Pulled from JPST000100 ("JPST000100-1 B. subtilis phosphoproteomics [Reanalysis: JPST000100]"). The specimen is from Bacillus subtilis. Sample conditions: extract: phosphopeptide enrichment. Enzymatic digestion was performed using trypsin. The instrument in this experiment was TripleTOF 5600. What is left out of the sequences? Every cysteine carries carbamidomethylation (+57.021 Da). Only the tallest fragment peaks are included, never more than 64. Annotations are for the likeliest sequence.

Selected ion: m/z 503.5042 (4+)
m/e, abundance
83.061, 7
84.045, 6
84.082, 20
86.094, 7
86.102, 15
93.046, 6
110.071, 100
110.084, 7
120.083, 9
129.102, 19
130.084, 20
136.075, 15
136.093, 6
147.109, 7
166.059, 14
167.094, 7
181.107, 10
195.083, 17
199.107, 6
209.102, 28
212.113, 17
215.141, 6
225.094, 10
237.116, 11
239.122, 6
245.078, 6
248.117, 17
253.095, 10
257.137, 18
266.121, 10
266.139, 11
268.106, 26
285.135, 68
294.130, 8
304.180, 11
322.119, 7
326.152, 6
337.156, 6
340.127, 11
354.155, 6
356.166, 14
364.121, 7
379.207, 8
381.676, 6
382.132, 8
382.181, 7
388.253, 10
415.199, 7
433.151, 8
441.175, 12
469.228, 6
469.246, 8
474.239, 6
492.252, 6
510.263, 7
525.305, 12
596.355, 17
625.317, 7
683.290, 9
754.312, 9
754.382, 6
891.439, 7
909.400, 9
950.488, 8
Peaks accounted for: immonium E-H2O at 84.05, immonium L/I at 86.09, immonium H at 110.07, immonium F at 120.08, y1-H2O at 129.10, y1-NH3 at 130.08, immonium Y at 136.08, y1 at 147.11, a2 at 257.14, AHG internal at 266.12, b2 at 285.14, b3 at 356.17, HDE-H2O internal at 364.12, HGAL internal at 379.21, HDE internal at 382.13, y4 at 388.25, b4 at 469.25, y5 at 525.31, y6 at 596.36, b8 at 909.40
Rank 1: FHALTSHDEITYAHGALK (confidence 90%)
Modifications: none
Molecular formula: C91H135N25O27
Share of listed intensity explained: 46%
Bonds covered: 8 of 17
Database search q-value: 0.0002
Observed mass: 2009.988 Da